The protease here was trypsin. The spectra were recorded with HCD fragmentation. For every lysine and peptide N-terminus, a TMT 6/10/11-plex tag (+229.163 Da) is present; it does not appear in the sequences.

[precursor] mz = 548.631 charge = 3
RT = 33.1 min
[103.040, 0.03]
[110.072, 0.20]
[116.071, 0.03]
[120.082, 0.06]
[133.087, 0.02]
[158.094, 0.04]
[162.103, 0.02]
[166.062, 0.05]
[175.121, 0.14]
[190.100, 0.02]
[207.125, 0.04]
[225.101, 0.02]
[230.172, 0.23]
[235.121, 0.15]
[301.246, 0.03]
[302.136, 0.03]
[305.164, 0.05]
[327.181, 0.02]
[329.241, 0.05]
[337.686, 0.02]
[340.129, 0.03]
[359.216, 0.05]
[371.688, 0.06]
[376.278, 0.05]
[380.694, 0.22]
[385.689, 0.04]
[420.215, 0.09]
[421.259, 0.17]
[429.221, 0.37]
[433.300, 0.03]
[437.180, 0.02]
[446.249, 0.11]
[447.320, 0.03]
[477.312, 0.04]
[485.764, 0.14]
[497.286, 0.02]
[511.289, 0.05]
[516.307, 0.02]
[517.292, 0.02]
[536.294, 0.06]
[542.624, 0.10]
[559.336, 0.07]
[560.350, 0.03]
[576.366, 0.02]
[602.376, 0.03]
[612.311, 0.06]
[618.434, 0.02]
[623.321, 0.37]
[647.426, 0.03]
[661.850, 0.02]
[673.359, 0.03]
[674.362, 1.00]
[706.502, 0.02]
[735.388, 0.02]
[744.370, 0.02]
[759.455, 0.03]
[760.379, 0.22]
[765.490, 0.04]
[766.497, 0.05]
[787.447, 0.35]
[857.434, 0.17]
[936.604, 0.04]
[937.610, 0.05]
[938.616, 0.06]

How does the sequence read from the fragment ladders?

The 3+ precursor ion, m/z 548.631, has neutral mass 1642.871 Da.

The y-ion series, read from the C-terminus, with a start of 19.018 (water plus a proton):
y1 175.121: +156.103 = R
y3 421.259: +246.138 = a gap (could be F + V, in either order)
y5 623.321: +202.062 = a gap (could be A + M, or C + V, or D + S, in either order)
y6 760.379: +137.058 = H
y7 857.434: +97.055 = P
Mass difference, last y ion to MH+: 786.44 = a gap that this step does not resolve

b series, reading in from the N-terminus, initial value a proton (1.007):
b1 359.216: +358.209 = E with the terminal +229.16
b2 446.249: +87.033 = S
b3 559.336: +113.087 = L/I
b4 674.362: +115.026 = D
b5 787.447: +113.085 = L/I

Partial sequence: ESLDLPH[202.062 Da][246.138 Da]R. L is written for L/I.

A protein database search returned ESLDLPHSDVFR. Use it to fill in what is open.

202.062 Da is SD, whose residues add up to 202.059.
246.138 Da is VF, whose residues add up to 246.137.
Peptide mass: 1642.852 Da (calculated).

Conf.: 0.99
Interpreted peaks: immonium H = 110.072 | immonium F = 120.082 | y1-NH3 = 158.094 | y1 = 175.121 | internal PH-CO = 207.125 | internal HS = 225.101 | tag ion = 230.172 | internal PH = 235.121 | internal SDV = 302.136 | y2-NH3 = 305.164 | internal HSD = 340.129 | b1 = 359.216 | y6-H2O++ = 371.688 | y6++ = 380.694 | y7-H2O++ = 420.215 | y3 = 421.259 | y7++ = 429.221 | internal PHSD = 437.180 | b2 = 446.249 | y8++ = 485.764 | b7++ = 511.289 | precursor-H2O+++ = 542.624 | b3 = 559.336 | b9++ = 612.311 | y5 = 623.321 | b10++ = 661.850 | b4 = 674.362 | b11++ = 735.388 | a5 = 759.455 | y6 = 760.379 | b5 = 787.447 | y7 = 857.434